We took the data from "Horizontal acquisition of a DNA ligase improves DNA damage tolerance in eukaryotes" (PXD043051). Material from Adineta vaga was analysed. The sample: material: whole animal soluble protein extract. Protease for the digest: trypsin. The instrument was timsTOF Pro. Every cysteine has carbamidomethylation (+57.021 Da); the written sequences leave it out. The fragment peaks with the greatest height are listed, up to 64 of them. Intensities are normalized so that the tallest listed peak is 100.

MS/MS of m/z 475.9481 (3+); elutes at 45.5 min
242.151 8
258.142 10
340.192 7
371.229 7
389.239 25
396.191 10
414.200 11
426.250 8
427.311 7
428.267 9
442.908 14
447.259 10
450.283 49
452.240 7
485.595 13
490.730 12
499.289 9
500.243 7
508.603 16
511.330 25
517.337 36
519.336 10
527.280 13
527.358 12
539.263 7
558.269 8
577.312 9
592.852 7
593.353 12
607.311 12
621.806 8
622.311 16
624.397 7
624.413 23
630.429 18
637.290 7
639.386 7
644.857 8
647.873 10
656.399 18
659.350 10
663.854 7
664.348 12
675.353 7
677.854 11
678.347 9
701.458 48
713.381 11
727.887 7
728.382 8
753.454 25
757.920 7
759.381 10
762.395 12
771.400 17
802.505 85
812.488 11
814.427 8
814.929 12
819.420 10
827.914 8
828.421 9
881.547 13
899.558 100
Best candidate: IQGDLPTALKLEK [secure]
Modifications: none; Chemical formula: C64H112N16O20; Precursor error: -1.0 ppm; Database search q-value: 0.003
Marked peaks:
y8: 899.56
y7: 802.51
y8^2+: 450.28
y6: 701.46
y4: 517.34
y3: 389.24
internal PTALK: 511.33
internal PTALKL: 624.41
y8-18: 881.55
b5: 527.28
b6-17: 607.31
b4: 414.20
y12-18^2+: 647.87
b4-18: 396.19
a5: 499.29
b2: 242.15
y11^2+: 592.85
y3-18: 371.23